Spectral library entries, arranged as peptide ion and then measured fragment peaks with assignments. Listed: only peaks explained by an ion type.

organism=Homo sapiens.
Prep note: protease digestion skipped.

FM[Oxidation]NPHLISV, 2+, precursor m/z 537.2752
    201.124 -> 7 [internal IS]
    205.118 -> 57 [y2]
    231.113 -> 7 [b2-CH4SO]
    235.119 -> 13 [internal PH]
    251.151 -> 17 [internal HL]
    295.111 -> 21 [b2]
    348.203 -> 10 [internal PHL]
    349.163 -> 6 [internal NPH]
    364.235 -> 9 [internal HLI]
    461.288 -> 7 [internal PHLI]
    462.245 -> 11 [internal NPHL]
    568.348 -> 22 [y5]
    615.273 -> 27 [a5]
    643.266 -> 100 [b5]
    665.401 -> 15 [y6]
    692.353 -> 21 [b6-CH4SO]
    728.355 -> 29 [a6]
    756.351 -> 99 [b6]
    779.443 -> 10 [y7]
    805.433 -> 9 [b7-CH4SO]
    841.439 -> 25 [a7]
    869.434 -> 31 [b7]
    926.484 -> 10 [y8]
    938.450 -> 16 [b8-H2O]
    956.465 -> 11 [b8]
Est. probability: 99%

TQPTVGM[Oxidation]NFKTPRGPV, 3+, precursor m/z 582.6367
    120.081 -> 4 [imm F]
    199.107 -> 3 [internal PT]
    230.113 -> 19 [b2]
    525.314 -> 6 [y5]
    626.358 -> 5 [y6]
    749.900 -> 4 [y14-H2O(2+)]
    750.393 -> 3 [y14-NH3(2+)]
    1015.566 -> 3 [y9]
    1219.632 -> 9 [y11]
    1318.692 -> 13 [y12]
    1419.733 -> 9 [y13]
    1452.794 -> 46 [y14-CH4SO]
    1516.794 -> 100 [y14]
Est. probability: 99%

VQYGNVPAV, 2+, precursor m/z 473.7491
    136.076 -> 8 [imm Y]
    141.102 -> 33 [internal PA-CO]
    169.098 -> 66 [internal PA]
    171.113 -> 8 [y2-H2O]
    189.124 -> 15 [y2]
    200.139 -> 26 [a2]
    211.107 -> 9 [b2-NH3]
    228.134 -> 37 [b2]
    271.140 -> 7 [internal GNV]
    286.176 -> 100 [y3]
    335.135 -> 28 [internal YGN]
    434.203 -> 29 [internal YGNV]
    544.251 -> 7 [b5-H2O]
    545.237 -> 51 [b5-NH3]
    562.264 -> 32 [b5]
    644.305 -> 27 [b6-NH3]
    661.332 -> 65 [b6]
Est. probability: 99%

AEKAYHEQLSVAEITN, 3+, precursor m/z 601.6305
    133.061 -> 85 [y1]
    173.092 -> 9 [a2]
    187.108 -> 4 [internal SV]
    197.129 -> 5 [internal IT-H2O]
    201.087 -> 18 [b2]
    215.140 -> 10 [internal IT]
    216.098 -> 8 [y2-H2O]
    217.082 -> 19 [y2-NH3]
    234.109 -> 66 [y2]
    329.181 -> 5 [b3]
    479.227 -> 7 [b8(2+)]
    563.282 -> 5 [b5]
    700.341 -> 6 [b6]
    715.360 -> 5 [y7-H2O]
    829.393 -> 8 [b7]
    957.450 -> 8 [b8]
    1070.526 -> 30 [b9]
    1139.548 -> 33 [b10-H2O]
    1157.561 -> 37 [b10]
    1238.611 -> 38 [b11-H2O]
    1256.633 -> 60 [b11]
    1309.655 -> 14 [b12-H2O]
    1327.672 -> 92 [b12]
    1438.698 -> 18 [b13-H2O]
    1456.691 -> 100 [b13]
    1670.840 -> 13 [b15]
Est. probability: 99%